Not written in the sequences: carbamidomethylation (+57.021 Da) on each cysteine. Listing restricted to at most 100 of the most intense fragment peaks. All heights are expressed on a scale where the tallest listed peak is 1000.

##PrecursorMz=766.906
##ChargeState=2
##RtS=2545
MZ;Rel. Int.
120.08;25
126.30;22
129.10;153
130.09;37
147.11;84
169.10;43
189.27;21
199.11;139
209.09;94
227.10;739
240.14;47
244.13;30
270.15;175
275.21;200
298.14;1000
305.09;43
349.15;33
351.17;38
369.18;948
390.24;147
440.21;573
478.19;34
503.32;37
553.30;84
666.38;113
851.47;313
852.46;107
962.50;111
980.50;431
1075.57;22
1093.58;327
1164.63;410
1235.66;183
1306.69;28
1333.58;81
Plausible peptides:
* (fo)-TPAAAIEGQYIDKK [90%]
Theoretical neutral mass: 1531.7882 Da | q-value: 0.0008
Peaks accounted for:
298.14: b3
369.18: b4
227.10: b2
440.21: b5
980.50: y8
1164.63: y10
1093.58: y9
851.47: y7
275.21: y2
1235.66: y11
270.15: a3
129.10: y1-H2O
390.24: y3
199.11: a2
666.38: y5
962.50: y8-H2O
209.09: b2-H2O
147.11: y1
553.30: b6
240.14: internal PAA
169.10: internal PA
351.17: b4-H2O
130.09: y1-NH3
503.32: y4
349.15: internal GQY
244.13: internal DK
1075.57: y9-H2O

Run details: Taxonomy: Sordaria macrospora. Conditions of this sample: genotype: wild type; medium: SWG medium. Protease for the digest: trypsin. Instrument: Q Exactive HF, HCD.